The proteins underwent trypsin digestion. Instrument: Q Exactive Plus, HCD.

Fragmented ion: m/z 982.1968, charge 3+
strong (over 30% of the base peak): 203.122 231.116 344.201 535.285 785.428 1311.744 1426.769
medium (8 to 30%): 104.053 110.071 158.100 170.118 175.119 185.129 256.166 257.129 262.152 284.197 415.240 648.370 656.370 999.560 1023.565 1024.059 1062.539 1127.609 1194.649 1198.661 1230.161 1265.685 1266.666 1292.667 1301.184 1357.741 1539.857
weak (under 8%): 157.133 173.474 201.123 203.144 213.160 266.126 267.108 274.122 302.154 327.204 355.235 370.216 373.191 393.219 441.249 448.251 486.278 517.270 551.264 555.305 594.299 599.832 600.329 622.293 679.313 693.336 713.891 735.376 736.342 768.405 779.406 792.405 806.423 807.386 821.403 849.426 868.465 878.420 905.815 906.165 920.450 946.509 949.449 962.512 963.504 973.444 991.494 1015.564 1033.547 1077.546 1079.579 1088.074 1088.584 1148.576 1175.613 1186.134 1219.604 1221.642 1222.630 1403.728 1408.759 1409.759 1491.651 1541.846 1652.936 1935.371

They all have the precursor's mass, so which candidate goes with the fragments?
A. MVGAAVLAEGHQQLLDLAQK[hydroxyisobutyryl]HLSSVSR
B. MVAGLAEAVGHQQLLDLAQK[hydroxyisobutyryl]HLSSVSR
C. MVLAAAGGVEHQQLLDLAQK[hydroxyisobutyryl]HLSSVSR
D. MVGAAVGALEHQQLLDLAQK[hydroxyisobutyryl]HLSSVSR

The answer is MVLAAAGGVEHQQLLDLAQK[hydroxyisobutyryl]HLSSVSR, option C. Matched b and y fragment ions: 21 for A, 22 for B, 29 for C and 22 for D.

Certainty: 90%
Fragment annotation: 104.053 [immonium M] | 110.071 [immonium H] | 157.133 [internal LA-CO] | 175.119 [y1] | 185.129 [internal LA] | 201.123 [internal LS] | 203.122 [a2] | 213.160 [internal VL] | 231.116 [b2] | 256.166 [internal LAA] | 262.152 [y2] | 266.126 [internal HQ] | 267.108 [internal EH] | 284.197 [internal VLA] | 327.204 [internal LAAA] | 344.201 [b3] | 355.235 [internal QLL] | 393.219 [y7^2] | 415.240 [b4] | 448.251 [y4] | 486.278 [b5] | 517.270 [y5-H2O] | 535.285 [y5] | 555.305 [y9-H2O^2] | 599.832 [y10^2] | 600.329 [y10^2+i] | 648.370 [y6] | 656.370 [y11^2] | 713.891 [y12^2] | 768.405 [y7-NH3] | 785.428 [y7] | 946.509 [y16-NH3^2] | 999.560 [y8] | 1023.565 [y17^2] | 1024.059 [y17^2+i] | 1079.579 [y18-NH3^2] | 1088.074 [y18^2] | 1088.584 [y18^2+i] | 1127.609 [y9] | 1186.134 [y21-NH3^2] | 1194.649 [y21^2] | 1198.661 [y10] | 1221.642 [y22-NH3^2] | 1230.161 [y22^2] | 1265.685 [y23^2] | 1292.667 [b13] | 1301.184 [y24^2] | 1311.744 [y11] | 1357.741 [y25^2] | 1408.759 [y12-H2O] | 1409.759 [y12-NH3] | 1426.769 [y12] | 1539.857 [y13] | 1652.936 [y14]